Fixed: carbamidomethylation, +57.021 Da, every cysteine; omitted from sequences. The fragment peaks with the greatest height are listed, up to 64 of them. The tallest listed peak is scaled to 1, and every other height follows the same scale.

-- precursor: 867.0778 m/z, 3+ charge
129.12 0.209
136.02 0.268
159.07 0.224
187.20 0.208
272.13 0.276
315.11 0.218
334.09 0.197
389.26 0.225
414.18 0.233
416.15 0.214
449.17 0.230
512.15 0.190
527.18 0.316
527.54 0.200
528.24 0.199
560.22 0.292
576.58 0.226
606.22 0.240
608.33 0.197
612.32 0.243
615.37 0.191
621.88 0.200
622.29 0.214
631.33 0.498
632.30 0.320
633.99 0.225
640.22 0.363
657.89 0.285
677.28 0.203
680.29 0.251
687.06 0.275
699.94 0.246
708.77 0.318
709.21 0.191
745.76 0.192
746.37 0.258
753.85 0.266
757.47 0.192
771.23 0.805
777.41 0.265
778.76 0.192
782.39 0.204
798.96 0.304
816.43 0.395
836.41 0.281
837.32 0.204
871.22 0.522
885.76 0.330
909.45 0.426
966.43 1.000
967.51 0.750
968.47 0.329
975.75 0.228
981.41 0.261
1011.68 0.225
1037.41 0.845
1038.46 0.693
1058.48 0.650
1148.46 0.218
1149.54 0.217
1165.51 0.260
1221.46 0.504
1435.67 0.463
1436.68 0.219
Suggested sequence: GAGEVLLTSM[Oxidation]DADGTQAGYDLELTR (prob. 99%)
Modifications: oxidation on M10
Formula: C108H175N29O43S
Calculated monoisotopic mass: 2598.2119 Da
Matched intensity: 39%
Backbone bonds with an ion: 13 of 24
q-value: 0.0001
Assigned peaks: 389.26 [y3]; 631.33 [y5]; 746.37 [y6]; 909.45 [y7]; 966.43 [y8]; 1037.41 [y9]; 1165.51 [y10]; 633.99 [y11²⁺]; 129.12 [b2]; 315.11 [b4]; 414.18 [b5]; 527.18 [b6]; 640.22 [b7]; 1148.46 [y10-NH3]; 622.29 [b7-H2O]; 708.77 [b15-H2O²⁺]; 612.32 [a7]; 136.02 [immonium Y]; 967.51 [y8 13C]; 1038.46 [y9 13C]

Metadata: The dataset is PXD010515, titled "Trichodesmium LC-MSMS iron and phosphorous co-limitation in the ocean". In terms of species, the sample is from Trichodesmium erythraeum IMS101. Experimental condition: strain: IMS101. The enzyme used for digestion was trypsin. Acquisition was done on Orbitrap Fusion. Fragments were measured at unit resolution, so match them within 0.5 m/z.